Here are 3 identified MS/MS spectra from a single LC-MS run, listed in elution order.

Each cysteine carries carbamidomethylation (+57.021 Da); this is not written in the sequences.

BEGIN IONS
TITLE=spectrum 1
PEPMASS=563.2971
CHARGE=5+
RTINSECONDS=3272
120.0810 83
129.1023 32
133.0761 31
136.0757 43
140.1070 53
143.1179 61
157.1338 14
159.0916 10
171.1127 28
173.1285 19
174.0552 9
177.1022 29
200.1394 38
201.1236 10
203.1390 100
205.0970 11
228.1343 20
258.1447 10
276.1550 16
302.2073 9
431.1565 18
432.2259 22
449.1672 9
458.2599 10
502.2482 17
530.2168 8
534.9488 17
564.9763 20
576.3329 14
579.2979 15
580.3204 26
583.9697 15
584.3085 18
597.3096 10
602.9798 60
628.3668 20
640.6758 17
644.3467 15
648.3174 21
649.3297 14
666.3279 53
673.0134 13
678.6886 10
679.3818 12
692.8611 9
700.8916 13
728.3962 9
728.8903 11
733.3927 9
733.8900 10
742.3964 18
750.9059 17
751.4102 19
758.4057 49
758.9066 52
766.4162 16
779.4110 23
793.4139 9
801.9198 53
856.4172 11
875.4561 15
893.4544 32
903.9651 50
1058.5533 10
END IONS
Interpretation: KGM[Oxidation]VFSINLGFSDLTNKEGKKPEEK (prob. 99%)
Modifications: oxidation on M3
Chemical formula: C124H202N32O40S
Calculated mass: 2811.4477 Da
Observed mass: 2811.449 Da
Peaks accounted for:
276.16 → y(2)
502.25 → y(4)
644.35 → y(11)++
700.89 → y(12)++
758.41 → y(13)++
801.92 → y(14)++
534.95 → y(14)+++
875.46 → y(15)++
583.97 → y(15)+++
903.97 → y(16)++
602.98 → y(16)+++
640.68 → y(17)+++
678.69 → y(18)+++
432.23 → b(4)
579.30 → b(5)
666.33 → b(6)
779.41 → b(7)
893.45 → b(8)
649.33 → b(12)++
129.10 → y(1)-H2O
258.14 → y(2)-H2O
793.41 → y(14)-NH3++
648.32 → b(6)-H2O
597.31 → b(11)-NH3++
143.12 → LG-CO internal
171.11 → LG internal
173.13 → SI-CO internal
177.10 → GF-CO internal
200.14 → IN-CO internal
201.12 → SI internal
205.10 → GF internal
228.13 → IN internal
120.08 → imm. F
584.31 → y(15)+++ M+1
758.91 → y(13)++ M+1

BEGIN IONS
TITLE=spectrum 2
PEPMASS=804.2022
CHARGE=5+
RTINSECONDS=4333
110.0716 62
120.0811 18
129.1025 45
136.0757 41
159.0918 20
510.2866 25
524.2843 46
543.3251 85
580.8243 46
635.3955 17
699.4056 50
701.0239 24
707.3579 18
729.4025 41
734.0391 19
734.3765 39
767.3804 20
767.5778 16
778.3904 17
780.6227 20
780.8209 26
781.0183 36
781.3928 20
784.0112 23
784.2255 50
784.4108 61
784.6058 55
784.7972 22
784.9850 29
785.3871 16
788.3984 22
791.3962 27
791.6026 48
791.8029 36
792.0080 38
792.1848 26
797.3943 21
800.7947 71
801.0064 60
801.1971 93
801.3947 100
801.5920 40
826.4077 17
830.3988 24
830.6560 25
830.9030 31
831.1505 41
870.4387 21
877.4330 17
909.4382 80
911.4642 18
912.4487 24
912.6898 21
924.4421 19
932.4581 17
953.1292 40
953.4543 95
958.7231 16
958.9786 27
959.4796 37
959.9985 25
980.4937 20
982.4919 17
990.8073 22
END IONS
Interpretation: VSGKDLVPNHLSYYLYNHVAM[Oxidation]WPEQSDKWPTAVR (prob. 90%)
Modifications: oxidation on M21
Chemical formula: C184H270N48O52S
Calculated mass: 4015.9679 Da
Observed mass: 4015.975 Da
Peaks accounted for:
543.33 → y(5)
729.40 → y(6)
707.36 → y(12)++
909.44 → y(15)++
958.98 → y(16)++
953.13 → y(23)+++
990.81 → y(24)+++
699.41 → b(7)
524.28 → b(10)++
580.82 → b(11)++
982.49 → b(17)++
701.02 → b(18)+++
734.04 → b(19)+++
791.40 → y(13)-H2O++
877.43 → y(15)-CH4SO++
778.39 → b(14)-H2O++
800.79 → p-NH3^5
110.07 → imm. H
136.08 → imm. Y
159.09 → imm. W
734.38 → b(19)+++ M+1
959.48 → y(16)++ M+1

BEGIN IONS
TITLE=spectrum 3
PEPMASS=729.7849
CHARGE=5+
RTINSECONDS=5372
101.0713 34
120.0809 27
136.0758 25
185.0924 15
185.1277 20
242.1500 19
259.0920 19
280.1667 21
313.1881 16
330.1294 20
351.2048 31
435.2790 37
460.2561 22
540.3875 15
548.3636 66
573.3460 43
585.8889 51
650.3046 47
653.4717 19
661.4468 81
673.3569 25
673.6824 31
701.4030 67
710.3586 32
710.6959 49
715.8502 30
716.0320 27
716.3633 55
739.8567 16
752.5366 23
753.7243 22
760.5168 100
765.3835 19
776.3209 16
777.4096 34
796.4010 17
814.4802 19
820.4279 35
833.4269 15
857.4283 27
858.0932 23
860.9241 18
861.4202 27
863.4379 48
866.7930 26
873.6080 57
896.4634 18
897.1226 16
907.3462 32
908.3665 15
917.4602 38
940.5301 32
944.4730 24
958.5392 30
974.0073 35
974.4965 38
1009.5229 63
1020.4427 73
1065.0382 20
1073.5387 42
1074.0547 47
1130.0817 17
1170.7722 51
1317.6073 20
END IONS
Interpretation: KM[Oxidation]ALIQLGSVEEAIQALIELHNHDLGENHHLR (prob. 99%)
Modifications: oxidation on M2
Chemical formula: C158H258N48O49S
Calculated mass: 3643.8893 Da
Observed mass: 3643.888 Da
Peaks accounted for:
739.86 → y(12)++
796.40 → y(13)++
860.92 → y(14)++
917.46 → y(15)++
974.01 → y(16)++
1009.52 → y(17)++
673.36 → y(17)+++
1073.54 → y(18)++
716.03 → y(18)+++
1130.08 → y(19)++
753.72 → y(19)+++
777.41 → y(20)+++
820.43 → y(21)+++
863.44 → y(22)+++
896.46 → y(23)+++
944.47 → y(25)+++
460.26 → b(4)
573.35 → b(5)
701.40 → b(6)
351.20 → b(6)++
814.48 → b(7)
958.54 → b(9)
1065.04 → y(18)-NH3++
940.53 → b(9)-H2O
313.19 → AIQ internal
330.13 → EEA internal
101.07 → imm. Q
716.36 → y(18)+++ M+1
861.42 → y(14)++ M+1

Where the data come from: Material from Homo sapiens was analysed. Conditions of this sample: strain: Jurkat; extract: K-GG peptide immunoprecipitation; method: SILAC triple labelling (light/medium/heavy), basic reversed-phase fractionation; fraction: basic reversed-phase fraction 1. Protease for the digest: trypsin. The fragmentation method was HCD.